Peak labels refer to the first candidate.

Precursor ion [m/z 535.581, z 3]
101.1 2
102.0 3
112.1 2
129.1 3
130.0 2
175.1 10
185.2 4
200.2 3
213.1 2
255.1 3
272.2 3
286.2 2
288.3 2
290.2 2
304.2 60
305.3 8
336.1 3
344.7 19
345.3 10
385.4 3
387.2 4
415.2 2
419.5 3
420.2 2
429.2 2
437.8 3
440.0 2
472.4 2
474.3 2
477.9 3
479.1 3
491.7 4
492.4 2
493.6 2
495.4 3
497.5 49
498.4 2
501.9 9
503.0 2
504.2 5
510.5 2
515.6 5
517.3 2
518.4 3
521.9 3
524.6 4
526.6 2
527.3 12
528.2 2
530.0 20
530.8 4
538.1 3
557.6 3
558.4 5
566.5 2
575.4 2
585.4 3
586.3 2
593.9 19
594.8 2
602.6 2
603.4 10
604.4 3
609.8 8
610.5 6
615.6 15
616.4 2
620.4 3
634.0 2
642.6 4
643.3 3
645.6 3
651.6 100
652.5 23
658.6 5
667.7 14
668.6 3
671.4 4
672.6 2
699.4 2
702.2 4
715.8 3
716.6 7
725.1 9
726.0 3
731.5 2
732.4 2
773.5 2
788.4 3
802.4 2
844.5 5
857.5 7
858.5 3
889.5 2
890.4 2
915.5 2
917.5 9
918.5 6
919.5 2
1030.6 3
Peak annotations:
* 175.1 = y1
* 272.2 = b2
* 304.2 = y2
* 344.7 = y5 2+
* 387.2 = b3
* 437.8 = y7 2+
* 497.5 = y12 3+
* 501.9 = y8 2+
* 530.0 = prec-H2O 3+
* 593.9 = b10 2+
* 603.4 = b5
* 604.4 = b5 isotope
* 609.8 = y10 2+
* 651.6 = b11 2+
* 667.7 = y11 2+
* 731.5 = b6
* 788.4 = b7
* 917.5 = b8
* 918.5 = b8 isotope
* 1030.6 = b9
Proposed peptide: DRDSEQGEIRDER
Assignment confidence: almost certain, 99%
Competing matches: none close
Mods: none
Elemental formula: C61H101N23O28
Monoisotopic mass: 1603.7186 Da
Backbone bonds with an ion: 11 of 12
Protein: Uncharacterized protein (TGME49_246720, A0A125YIW9)
Order taken from the database: S4-E5

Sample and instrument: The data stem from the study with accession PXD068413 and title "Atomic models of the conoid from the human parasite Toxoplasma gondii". The sample was obtained from Toxoplasma gondii. Cryo-EM structures of the Toxoplasma gondii conoid complexes were determined and conoid proteins identified. Proteomics of isolated conoid preparations (gel-separated, pooled sections) supported protein identification; a single run is deposited. Digestion was done with trypsin. MS used: Orbitrap Eclipse. Fragment masses are of low resolution, good to about 0.5 m/z.